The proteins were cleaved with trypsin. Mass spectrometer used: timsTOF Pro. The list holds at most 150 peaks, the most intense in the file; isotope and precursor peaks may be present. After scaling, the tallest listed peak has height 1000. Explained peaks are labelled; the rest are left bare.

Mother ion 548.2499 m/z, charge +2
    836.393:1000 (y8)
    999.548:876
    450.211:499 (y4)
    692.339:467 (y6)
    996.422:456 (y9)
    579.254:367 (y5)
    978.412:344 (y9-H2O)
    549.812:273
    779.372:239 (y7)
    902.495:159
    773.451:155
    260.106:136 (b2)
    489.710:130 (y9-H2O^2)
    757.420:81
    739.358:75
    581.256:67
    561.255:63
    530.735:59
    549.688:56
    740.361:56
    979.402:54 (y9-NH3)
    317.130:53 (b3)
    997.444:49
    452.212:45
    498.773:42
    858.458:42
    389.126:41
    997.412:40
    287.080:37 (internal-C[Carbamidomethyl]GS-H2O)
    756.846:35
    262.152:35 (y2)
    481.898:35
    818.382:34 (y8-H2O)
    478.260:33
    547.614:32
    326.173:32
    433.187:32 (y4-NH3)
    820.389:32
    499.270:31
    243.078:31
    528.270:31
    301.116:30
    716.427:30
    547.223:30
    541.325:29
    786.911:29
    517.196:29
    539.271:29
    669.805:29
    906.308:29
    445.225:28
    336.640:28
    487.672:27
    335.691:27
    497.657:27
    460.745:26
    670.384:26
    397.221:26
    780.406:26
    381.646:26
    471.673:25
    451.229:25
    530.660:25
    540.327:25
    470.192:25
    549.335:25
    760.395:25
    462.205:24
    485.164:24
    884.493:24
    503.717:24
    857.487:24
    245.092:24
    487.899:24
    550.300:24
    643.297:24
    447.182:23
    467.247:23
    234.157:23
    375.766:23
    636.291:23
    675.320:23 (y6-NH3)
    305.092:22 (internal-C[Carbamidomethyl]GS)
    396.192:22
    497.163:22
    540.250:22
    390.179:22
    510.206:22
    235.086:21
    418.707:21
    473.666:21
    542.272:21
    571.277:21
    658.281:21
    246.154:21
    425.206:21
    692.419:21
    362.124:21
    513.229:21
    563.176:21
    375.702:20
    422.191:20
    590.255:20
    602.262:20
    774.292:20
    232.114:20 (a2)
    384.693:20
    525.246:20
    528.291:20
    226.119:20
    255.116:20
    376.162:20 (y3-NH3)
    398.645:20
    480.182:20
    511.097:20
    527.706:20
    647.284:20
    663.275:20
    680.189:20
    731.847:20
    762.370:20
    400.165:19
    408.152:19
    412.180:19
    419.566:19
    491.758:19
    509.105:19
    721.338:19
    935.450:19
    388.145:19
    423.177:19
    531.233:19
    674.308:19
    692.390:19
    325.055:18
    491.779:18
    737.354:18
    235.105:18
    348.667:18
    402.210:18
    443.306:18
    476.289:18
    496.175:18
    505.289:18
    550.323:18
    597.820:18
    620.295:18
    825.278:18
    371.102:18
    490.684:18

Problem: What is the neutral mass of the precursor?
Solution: 1094.485 Da = 2 × (m/z − 1.00728).

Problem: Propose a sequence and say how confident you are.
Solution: VC[Carbamidomethyl]GSLEGMSR
Match probability: 0.99

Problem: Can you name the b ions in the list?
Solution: b2 and b3.